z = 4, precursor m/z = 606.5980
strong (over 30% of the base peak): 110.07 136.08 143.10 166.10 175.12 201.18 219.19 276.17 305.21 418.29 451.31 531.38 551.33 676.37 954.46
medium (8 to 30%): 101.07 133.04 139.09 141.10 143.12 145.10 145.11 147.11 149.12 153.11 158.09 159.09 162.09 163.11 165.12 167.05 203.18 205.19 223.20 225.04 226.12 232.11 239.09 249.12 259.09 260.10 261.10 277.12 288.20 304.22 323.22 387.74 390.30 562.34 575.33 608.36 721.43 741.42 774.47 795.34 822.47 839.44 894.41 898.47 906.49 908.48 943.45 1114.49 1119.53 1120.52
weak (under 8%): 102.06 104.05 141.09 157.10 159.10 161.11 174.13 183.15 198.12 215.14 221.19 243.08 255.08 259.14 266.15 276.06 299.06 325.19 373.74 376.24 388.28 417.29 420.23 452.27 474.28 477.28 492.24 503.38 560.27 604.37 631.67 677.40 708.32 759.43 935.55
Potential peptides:
#1 (+304.21)-LIPPFK(+304.21)PQVSSETDTR	99%
Mods: an iTRAQ 8-plex tag on the N-terminus and an iTRAQ 8-plex tag on K6; Chemical formula: C95[13C]14H179N27[15N]2O32; Error: -2.2 ppm; Matched intensity: 28%; Bonds covered: 10 of 15; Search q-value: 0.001; Stretches of unproven order: P4-K6, P7-Q8, S11-E12, T13-D14
Assigned peaks:
418.29	b1+
276.17	y2+
531.38	b2+
175.12	y1+
305.21	whole tag
795.34	y7+
1119.53	y10+
894.41	y8+
390.30	a1+
898.47	y13++
101.07	immonium Q
774.47	internal PPFK(+304.21)
158.09	y1-NH3+
492.24	y4+
631.67	y14+++
708.32	y6+
503.38	a2+
259.14	y2-NH3+
325.19	internal PQV
102.06	immonium E
560.27	y10++

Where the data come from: Protein digestion was performed with trypsin. Instrument for these spectra: Q Exactive.